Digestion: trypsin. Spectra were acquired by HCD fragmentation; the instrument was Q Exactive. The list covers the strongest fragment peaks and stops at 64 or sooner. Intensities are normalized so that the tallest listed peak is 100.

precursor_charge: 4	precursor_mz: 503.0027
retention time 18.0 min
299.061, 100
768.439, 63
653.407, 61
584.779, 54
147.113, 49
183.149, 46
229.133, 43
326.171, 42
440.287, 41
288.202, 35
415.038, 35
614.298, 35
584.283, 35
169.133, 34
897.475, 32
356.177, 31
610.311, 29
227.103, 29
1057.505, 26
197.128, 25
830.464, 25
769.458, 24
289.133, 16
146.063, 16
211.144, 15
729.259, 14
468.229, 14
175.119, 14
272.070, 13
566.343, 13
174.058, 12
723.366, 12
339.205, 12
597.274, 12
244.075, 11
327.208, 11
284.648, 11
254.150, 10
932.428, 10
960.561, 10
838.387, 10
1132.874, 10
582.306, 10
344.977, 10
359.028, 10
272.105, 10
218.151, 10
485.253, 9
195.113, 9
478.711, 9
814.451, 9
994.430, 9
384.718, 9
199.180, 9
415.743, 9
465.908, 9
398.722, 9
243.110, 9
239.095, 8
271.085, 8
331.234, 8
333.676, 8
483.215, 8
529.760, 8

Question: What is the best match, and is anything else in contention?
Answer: C[Carbamidomethyl]KPVEPLQC[Carbamidomethyl]EN[Deamidated]GRPPVK (confident)

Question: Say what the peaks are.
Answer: 147.11 y1, 272.11 b2-NH3, 289.13 b2, 326.17 int PVE, 327.21 y6 2+, 339.21 int PLQ, 356.18 b6 2+, 384.72 y7 2+, 440.29 y4, 465.91 y12 3+, 468.23 b4-NH3, 485.25 b4, 584.28 y10-H2O 2+, 584.78 y10-NH3 2+, 597.27 b5-NH3, 614.30 b5, 653.41 y6, 768.44 y7, 897.48 y8, 1057.51 y9

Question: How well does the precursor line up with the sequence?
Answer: theoretical_mz=503.0040; error=-2.6 ppm.

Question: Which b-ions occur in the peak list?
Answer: b2, b4, b5 and b6.

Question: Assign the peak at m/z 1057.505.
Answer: Ion: y9. m/z: 1057.505. Corresponds to the last 9 residues (CENGRPPVK), charge 1+.